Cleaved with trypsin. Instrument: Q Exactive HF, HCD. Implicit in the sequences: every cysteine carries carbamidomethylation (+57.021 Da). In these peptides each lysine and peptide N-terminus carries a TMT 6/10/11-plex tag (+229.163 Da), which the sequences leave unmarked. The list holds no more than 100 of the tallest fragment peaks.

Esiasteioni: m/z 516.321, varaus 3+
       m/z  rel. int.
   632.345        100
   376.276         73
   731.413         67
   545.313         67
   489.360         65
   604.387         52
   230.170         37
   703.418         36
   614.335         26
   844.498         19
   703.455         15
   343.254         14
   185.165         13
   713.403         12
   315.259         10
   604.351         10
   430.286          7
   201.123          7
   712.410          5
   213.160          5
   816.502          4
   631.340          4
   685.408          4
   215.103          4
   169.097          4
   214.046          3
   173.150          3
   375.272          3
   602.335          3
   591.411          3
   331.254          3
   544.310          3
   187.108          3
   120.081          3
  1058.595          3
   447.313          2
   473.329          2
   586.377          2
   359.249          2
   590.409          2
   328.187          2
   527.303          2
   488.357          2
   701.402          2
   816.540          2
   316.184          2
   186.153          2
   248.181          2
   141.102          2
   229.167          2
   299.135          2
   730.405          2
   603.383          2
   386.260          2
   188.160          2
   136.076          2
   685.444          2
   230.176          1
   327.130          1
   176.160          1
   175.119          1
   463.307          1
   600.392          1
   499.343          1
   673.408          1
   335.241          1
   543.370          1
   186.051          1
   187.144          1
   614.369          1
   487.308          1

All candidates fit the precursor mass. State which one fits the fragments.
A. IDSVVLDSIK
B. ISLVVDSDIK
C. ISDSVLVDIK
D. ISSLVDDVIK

Select C (ISDSVLVDIK). b and y ions matched to peaks: 5 for A, 7 for B, 12 for C and 7 for D.

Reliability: 0.99
Peak assignments:
* 169.097 = int SV-H2O
* 185.165 = int VL-CO
* 187.108 = int SV
* 213.160 = int VL
* 215.103 = int VD
* 230.170 = cleaved tag
* 315.259 = a1+
* 328.187 = int LVD
* 343.254 = b1+
* 359.249 = y1-NH3+
* 376.276 = y1+
* 430.286 = b2+
* 489.360 = y2+
* 527.303 = b3-H2O+
* 545.313 = b3+
* 586.377 = y3-H2O+
* 604.351 = a4+
* 604.387 = y3+
* 614.335 = b4-H2O+
* 632.345 = b4+
* 685.444 = y4-H2O+
* 703.418 = a5+
* 703.455 = y4+
* 713.403 = b5-H2O+
* 731.413 = b5+
* 816.502 = a6+
* 816.540 = y5+
* 844.498 = b6+
* 1058.595 = b8+